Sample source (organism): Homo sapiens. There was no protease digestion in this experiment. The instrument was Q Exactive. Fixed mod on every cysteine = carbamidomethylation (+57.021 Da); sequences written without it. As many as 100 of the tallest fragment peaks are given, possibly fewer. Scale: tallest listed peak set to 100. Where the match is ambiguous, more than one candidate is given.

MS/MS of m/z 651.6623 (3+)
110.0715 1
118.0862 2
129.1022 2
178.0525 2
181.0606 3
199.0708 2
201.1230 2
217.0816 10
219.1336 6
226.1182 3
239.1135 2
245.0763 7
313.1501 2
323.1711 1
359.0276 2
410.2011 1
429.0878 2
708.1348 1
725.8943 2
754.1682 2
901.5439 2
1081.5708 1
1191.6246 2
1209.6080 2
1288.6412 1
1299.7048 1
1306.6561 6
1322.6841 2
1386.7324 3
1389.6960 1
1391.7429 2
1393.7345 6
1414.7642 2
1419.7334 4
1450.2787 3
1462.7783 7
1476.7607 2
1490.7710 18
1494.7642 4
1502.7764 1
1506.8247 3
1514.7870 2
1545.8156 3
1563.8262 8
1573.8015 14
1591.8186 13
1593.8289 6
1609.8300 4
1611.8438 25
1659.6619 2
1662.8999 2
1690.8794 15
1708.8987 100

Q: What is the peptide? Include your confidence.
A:
1. DEPPQSPWDRVKDLATV - 0.99

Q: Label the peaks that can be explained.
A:
y1 +V 118.0862
y2 +T 219.1336
y8 901.5439
y11 +PWD 1299.7048
y12 +S 1386.7324
y13 +Q 1514.7870
y14 +P 1611.8438
y15 +P 1708.8987
b2 +DE 245.0763
y2-H2O 201.1230
y14-H2O 1593.8289
y15-H2O 1690.8794
a2 217.0816
internal PQ 226.1182
internal PQS 313.1501
internal PPQ 323.1711
internal PPQS 410.2011

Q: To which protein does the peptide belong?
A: Apolipoprotein A-I (APOA1, P02647), residues 25 to 41.

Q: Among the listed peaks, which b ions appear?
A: b2.